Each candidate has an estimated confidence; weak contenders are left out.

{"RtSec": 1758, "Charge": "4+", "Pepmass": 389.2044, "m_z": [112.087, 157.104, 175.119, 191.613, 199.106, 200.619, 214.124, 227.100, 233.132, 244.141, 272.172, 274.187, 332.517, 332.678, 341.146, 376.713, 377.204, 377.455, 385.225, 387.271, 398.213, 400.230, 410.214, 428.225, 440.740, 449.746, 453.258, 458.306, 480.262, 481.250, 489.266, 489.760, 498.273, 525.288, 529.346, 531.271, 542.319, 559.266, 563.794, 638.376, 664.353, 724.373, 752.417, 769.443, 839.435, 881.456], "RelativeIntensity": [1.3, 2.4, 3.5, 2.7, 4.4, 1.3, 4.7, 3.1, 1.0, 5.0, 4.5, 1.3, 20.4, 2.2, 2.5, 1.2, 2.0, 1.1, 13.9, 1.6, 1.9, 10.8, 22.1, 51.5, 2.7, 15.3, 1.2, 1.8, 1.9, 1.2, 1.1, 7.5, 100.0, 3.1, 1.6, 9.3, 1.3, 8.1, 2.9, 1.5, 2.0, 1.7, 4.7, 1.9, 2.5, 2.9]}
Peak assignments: y1 +R (175.119), y2 +P (272.172), y4 +NR (542.319), y6 +NL (769.443), y6^2 (385.225), y7^2 +E (449.746), y8^2 +P (498.273), y8^3 (332.517), y9^2 +M (563.794), b2 +RS (244.141), b4 +PS (428.225), b5 +M (559.266), y4-NH3 (525.288), y5-NH3 (638.376), y6-NH3 (752.417), y6-NH3^2 (376.713), y7-NH3 (881.456), y7-H2O^2 (440.740), y8-H2O^2 (489.266), y8-NH3^2 (489.760), b4-H2O (410.214), a4 (400.230), a5 (531.271), PEN internal (341.146), PENLNR internal (724.373), imm(R-NH3) (112.087)
First choice: RSPSMPENLNRPR
Conf.: confident, 99%
Also possible: n/a
Modified residues: none
Elemental formula: C63H108N24O20S
Calculated mass: 1552.7892 Da
Protein match: M-phase inducer phosphatase 3 (CDC25C, P30307)
Location: 213-225
Taxon: Homo sapiens
Residues whose order the peaks leave open: R1-S2, P3-S4, N8-L9, N10-R11

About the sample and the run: Sample: Homo sapiens. Acquired with HCD fragmentation.